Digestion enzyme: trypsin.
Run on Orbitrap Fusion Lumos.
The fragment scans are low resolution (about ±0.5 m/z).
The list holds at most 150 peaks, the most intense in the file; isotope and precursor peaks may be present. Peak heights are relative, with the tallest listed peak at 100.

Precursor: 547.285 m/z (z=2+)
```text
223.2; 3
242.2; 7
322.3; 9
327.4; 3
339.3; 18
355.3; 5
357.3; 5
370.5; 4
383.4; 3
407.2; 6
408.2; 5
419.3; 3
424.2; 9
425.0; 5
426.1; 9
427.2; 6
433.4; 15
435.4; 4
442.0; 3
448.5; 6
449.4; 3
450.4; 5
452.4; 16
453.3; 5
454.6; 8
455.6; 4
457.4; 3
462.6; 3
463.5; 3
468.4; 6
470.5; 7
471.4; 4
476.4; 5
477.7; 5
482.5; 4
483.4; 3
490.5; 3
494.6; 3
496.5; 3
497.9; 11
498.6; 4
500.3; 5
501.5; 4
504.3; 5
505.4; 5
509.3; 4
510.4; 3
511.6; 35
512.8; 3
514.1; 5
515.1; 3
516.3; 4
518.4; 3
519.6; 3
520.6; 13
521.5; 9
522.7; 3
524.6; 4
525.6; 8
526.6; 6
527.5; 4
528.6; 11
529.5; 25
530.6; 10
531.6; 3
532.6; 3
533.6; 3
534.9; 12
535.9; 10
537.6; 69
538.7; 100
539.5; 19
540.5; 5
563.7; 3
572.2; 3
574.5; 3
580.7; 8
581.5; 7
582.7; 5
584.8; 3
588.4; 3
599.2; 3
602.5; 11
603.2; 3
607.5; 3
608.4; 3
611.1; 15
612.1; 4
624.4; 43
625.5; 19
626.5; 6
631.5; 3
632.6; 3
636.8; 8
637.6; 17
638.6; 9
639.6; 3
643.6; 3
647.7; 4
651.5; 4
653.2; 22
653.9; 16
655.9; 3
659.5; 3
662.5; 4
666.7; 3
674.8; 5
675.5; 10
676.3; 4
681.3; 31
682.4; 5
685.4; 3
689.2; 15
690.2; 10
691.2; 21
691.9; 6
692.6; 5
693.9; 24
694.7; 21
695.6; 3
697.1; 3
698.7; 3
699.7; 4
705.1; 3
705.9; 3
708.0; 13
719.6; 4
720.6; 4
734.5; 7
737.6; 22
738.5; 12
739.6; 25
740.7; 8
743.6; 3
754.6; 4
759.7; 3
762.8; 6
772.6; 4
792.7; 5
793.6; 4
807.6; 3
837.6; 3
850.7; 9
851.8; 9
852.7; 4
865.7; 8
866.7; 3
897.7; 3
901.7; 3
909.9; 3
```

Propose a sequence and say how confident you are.
EVQLSSQFR 99%

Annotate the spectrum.
322.3 y2, 339.3 b3-H2O, 357.3 b3, 433.4 y3-NH3 or y7++, 450.4 y3, 452.4 b4-H2O, 470.5 b4, 537.6 y4, 538.7 prec-H2O++, 624.4 y5, 625.5 y5 13C, 737.6 y6, 738.5 y6 13C, 772.6 b7, 865.7 y7, 866.7 y7 13C

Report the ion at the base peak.
The ion observed at m/z 538.7 is prec-H2O++. It represents the whole peptide after loss of water.

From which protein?
U1-type domain-containing protein (SELMODRAFT_161876, D8T814), residues 103 to 111 (shared; other genes: 2).